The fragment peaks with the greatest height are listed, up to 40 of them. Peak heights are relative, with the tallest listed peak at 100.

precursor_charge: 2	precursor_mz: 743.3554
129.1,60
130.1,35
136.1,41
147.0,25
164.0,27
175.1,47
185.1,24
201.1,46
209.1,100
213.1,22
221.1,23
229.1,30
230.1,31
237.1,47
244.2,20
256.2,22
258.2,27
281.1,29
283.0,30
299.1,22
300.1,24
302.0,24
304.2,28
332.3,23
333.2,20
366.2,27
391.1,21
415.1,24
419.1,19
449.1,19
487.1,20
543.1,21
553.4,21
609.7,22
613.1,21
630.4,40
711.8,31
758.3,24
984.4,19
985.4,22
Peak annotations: none
Best hit: no peptide assigned

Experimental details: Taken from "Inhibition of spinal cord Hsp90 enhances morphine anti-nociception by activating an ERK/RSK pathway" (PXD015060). The sample was prepared from Mus musculus. Sample conditions: material: spinal cord lysate; extract: SDS-PAGE gel slice, in-gel trypsin digest. Instrument = Orbitrap Fusion Lumos. MS2 resolution: low (0.5 m/z tolerance).